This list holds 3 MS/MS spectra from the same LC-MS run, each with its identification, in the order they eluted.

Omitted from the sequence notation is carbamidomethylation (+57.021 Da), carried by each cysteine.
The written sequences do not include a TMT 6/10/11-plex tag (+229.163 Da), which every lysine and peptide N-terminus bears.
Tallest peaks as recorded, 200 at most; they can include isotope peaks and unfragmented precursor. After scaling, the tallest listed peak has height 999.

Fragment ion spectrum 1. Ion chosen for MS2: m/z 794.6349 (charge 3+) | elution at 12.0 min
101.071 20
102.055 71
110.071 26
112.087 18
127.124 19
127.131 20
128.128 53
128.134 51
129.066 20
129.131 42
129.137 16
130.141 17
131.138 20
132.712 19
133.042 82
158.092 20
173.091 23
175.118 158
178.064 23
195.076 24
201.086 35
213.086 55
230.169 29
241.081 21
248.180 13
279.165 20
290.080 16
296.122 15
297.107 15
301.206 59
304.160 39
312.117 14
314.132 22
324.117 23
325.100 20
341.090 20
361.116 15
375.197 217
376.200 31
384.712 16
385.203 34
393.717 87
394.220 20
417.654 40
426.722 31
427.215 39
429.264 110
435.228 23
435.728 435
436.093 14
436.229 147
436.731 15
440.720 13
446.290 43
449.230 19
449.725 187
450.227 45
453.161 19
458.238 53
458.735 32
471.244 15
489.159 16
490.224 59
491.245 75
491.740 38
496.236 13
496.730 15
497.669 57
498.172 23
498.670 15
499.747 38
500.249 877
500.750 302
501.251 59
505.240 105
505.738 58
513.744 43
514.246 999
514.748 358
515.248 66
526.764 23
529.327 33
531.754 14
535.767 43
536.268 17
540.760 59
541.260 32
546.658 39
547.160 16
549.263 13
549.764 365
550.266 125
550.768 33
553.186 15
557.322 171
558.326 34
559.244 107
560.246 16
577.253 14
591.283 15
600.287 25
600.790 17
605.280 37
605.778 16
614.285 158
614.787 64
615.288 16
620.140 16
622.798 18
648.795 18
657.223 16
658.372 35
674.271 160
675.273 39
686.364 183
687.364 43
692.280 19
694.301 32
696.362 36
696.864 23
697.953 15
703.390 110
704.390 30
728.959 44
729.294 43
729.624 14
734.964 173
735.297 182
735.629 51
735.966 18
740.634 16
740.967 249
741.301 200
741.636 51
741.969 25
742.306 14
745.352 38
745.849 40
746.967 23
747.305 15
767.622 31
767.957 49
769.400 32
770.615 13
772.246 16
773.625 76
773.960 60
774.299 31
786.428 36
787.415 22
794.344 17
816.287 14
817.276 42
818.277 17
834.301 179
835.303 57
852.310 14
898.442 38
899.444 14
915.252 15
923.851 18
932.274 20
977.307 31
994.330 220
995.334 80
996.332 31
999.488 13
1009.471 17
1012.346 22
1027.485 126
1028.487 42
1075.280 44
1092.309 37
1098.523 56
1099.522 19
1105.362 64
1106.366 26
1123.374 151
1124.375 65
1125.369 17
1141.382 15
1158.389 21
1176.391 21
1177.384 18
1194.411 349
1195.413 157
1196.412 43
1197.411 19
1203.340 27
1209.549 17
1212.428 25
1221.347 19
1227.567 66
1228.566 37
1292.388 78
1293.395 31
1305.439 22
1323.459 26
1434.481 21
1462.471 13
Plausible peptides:
1. AQQEMEEAECCES[Phospho]DAER picked at isotope +1 | probable, 90%
Marked peaks: 101.07 = imm. Q; 102.06 = imm. E; 112.09 = imm. R-NH3; 127.12 = reporter ion; 127.13 = reporter ion; 128.13 = reporter ion; 128.13 = reporter ion; 129.13 = reporter ion; 129.14 = reporter ion; 130.14 = reporter ion; 131.14 = reporter ion; 133.04 = imm. C(cam); 158.09 = y1-NH3; 175.12 = y1; 230.17 = tag ion; 301.21 = b1; 304.16 = y2; 375.20 = y3; 376.20 = y3 M+1; 429.26 = b2; 490.22 = y4; 529.33 = a3; 557.32 = b3; 558.33 = b3 M+1; 559.24 = y5-H3PO4; 560.25 = y5-H3PO4 M+1; 657.22 = y5; 658.37 = a4; 686.36 = b4; 687.36 = b4 M+1

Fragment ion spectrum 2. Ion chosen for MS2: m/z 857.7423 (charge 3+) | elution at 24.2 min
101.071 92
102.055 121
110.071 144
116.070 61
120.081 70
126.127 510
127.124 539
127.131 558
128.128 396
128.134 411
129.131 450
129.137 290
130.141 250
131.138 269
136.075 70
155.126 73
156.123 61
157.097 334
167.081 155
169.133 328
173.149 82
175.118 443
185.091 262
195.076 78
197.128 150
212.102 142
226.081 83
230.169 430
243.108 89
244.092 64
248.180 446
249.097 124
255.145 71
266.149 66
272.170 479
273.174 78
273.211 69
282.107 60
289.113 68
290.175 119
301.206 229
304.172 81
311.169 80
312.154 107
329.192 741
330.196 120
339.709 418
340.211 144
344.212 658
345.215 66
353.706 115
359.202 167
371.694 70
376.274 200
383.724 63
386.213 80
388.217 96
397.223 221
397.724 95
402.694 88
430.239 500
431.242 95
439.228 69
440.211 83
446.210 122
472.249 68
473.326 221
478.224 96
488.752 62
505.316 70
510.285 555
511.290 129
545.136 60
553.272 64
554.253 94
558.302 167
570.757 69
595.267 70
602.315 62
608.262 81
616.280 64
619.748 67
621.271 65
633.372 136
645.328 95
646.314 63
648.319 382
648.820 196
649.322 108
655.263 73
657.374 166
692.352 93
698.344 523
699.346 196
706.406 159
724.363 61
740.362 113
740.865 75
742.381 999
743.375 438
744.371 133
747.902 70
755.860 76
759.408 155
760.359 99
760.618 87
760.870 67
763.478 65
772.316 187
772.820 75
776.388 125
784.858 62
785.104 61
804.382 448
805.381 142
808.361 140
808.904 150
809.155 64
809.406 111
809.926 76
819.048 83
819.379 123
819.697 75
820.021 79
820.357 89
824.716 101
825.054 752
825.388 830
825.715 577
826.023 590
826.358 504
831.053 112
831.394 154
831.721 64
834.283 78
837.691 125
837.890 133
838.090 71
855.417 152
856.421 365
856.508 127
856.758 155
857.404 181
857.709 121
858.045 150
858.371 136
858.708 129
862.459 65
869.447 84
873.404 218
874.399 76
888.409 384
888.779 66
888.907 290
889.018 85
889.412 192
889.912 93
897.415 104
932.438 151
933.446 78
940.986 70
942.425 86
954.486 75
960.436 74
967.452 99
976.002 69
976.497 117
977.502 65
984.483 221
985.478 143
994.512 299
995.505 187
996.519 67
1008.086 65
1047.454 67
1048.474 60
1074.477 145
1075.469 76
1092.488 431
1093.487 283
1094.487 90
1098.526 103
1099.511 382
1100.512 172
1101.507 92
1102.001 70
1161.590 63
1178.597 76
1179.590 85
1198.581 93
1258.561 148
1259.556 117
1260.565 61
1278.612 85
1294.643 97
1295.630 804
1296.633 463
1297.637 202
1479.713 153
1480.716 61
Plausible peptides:
1. NPS[Phospho]PVSSNPSPVN[Deamidated]QNPSQTPGR | probable, 85%
Marked peaks: 101.07 = imm. Q; 126.13 = reporter ion; 127.12 = reporter ion; 127.13 = reporter ion; 128.13 = reporter ion; 128.13 = reporter ion; 129.13 = reporter ion; 129.14 = reporter ion; 130.14 = reporter ion; 131.14 = reporter ion; 157.10 = PS-CO internal; 167.08 = PS-H2O internal; 169.13 = PV-CO internal; 175.12 = y1; 185.09 = PS internal; 197.13 = PV internal; 212.10 = NP internal; 230.17 = tag ion; 243.11 = QN internal; 244.09 = N[Deamidated]Q internal; 289.11 = SSN internal; 312.15 = PVN[Deamidated] internal; 329.19 = y3; 330.20 = y3 M+1; 344.21 = b1; 345.22 = b1 M+1; 371.69 = y7++; 430.24 = y4; 431.24 = y4 M+1; 440.21 = PVN[Deamidated]Q internal; 510.29 = b3-H3PO4; 511.29 = b3-H3PO4 M+1; 554.25 = PVN[Deamidated]QN internal; 558.30 = y5; 608.26 = b3; 645.33 = y6; 648.32 = y12++; 648.82 = y12++ M+1; 649.32 = y12++ M+2; 706.41 = b5-H3PO4; 740.36 = y14++; 740.87 = y14++ M+1; 742.38 = y7; 776.39 = a5; 804.38 = b5; 805.38 = b5 M+1; 873.40 = b6-H2O; 960.44 = b7-H2O; 967.45 = y9-NH3; 984.48 = y9; 985.48 = y9 M+1; 994.51 = b8-H3PO4; 1074.48 = b8-H2O; 1092.49 = b8; 1093.49 = b8 M+1; 1094.49 = b8 M+2; 1099.51 = y10; 1100.51 = y10 M+1; 1101.51 = y10 M+2; 1178.60 = b10-H3PO4; 1179.59 = b10-H3PO4 M+1; 1198.58 = y11; 1258.56 = b10-H2O; 1259.56 = b10-H2O M+1; 1260.57 = b10-H2O M+2; 1278.61 = y12-NH3; 1295.63 = y12; 1296.63 = y12 M+1; 1297.64 = y12 M+2; 1479.71 = y14; 1480.72 = y14 M+1

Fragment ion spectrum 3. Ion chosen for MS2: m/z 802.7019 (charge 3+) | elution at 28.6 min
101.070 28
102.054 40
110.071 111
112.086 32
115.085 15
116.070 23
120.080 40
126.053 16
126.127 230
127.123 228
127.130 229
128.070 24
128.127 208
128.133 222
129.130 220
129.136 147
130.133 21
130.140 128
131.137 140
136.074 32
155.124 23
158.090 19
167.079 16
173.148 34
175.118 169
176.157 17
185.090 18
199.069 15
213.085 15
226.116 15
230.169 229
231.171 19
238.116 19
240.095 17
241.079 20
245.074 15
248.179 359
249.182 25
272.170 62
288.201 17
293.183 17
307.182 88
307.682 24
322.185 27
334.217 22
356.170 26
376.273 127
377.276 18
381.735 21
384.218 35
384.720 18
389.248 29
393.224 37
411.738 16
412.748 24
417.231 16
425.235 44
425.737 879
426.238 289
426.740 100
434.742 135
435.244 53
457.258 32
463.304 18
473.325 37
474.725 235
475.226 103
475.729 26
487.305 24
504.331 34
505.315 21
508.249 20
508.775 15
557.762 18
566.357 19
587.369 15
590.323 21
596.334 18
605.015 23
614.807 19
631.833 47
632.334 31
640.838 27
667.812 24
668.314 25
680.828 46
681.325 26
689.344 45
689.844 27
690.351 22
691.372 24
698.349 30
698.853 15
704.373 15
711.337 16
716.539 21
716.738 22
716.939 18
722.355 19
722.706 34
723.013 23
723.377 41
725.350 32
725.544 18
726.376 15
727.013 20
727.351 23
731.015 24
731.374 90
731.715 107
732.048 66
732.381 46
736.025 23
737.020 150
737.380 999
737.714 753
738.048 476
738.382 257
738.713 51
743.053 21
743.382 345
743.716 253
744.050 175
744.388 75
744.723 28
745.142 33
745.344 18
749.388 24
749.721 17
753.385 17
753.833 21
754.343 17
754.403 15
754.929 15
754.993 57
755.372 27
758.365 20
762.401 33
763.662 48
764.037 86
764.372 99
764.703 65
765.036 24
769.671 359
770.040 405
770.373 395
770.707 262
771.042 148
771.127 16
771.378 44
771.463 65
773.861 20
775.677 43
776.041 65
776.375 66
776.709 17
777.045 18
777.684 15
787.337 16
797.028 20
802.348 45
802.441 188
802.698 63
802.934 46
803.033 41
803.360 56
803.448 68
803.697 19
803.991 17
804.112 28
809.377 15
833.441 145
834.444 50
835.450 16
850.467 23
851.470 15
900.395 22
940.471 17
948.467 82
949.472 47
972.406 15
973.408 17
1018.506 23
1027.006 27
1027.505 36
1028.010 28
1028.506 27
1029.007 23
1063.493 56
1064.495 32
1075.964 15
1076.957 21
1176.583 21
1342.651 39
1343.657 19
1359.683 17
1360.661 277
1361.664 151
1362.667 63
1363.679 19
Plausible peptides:
1. TGS[Phospho]RPGT[Phospho]PSIDN[Deamidated]AATSNTLR | probable, 90%
Marked peaks: 112.09 = imm. R-NH3; 126.13 = reporter ion; 127.12 = reporter ion; 127.13 = reporter ion; 128.13 = reporter ion; 128.13 = reporter ion; 129.13 = reporter ion; 129.14 = reporter ion; 130.13 = reporter ion; 130.14 = reporter ion; 131.14 = reporter ion; 158.09 = y1-NH3; 175.12 = y1; 230.17 = tag ion; 231.17 = tag ion M+1; 288.20 = y2; 307.18 = b4-H3PO4++; 307.68 = b4-H3PO4++ M+1; 356.17 = b4++; 384.22 = b6-H3PO4++; 384.72 = b6-H3PO4++ M+1; 389.25 = y3; 457.26 = b3-H3PO4; 474.73 = b7-H3PO4++; 475.23 = b7-H3PO4++ M+1; 475.73 = b7-H3PO4++ M+2; 590.32 = y5; 680.83 = y13++; 681.33 = y13++ M+1; 691.37 = y6; 711.34 = b4; 722.36 = y14-H3PO4++; 762.40 = y7; 770.04 = prec-H3PO4+++; 770.37 = prec-H3PO4+++ M+1; 770.71 = prec-H3PO4+++ M+2; 771.04 = prec-H3PO4+++ M+3; 773.86 = b13-H3PO4++; 797.03 = prec-NH3+++; 802.70 = prec+++; 803.03 = prec+++ M+1; 809.38 = b14-H3PO4++; 833.44 = y8; 834.44 = y8 M+1; 835.45 = y8 M+2; 948.47 = y9; 949.47 = y9 M+1; 1063.49 = y10; 1064.50 = y10 M+1; 1176.58 = y11; 1342.65 = y13-H2O; 1343.66 = y13-H2O M+1; 1360.66 = y13; 1361.66 = y13 M+1; 1362.67 = y13 M+2; 1363.68 = y13 M+3

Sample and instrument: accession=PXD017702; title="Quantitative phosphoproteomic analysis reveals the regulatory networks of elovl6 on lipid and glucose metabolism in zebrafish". The sample originates from Danio rerio. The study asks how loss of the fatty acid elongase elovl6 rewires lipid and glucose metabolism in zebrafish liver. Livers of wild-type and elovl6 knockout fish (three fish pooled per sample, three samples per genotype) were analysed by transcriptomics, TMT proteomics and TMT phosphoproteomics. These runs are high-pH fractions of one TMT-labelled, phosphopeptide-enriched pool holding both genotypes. Conditions of this sample: material: liver; extract: IMAC phosphopeptide enrichment; tmt mix: wild type and elovl6 knockout livers. Proteolytic enzyme: trypsin. MS instrument: Q Exactive Plus | fragmentation: HCD.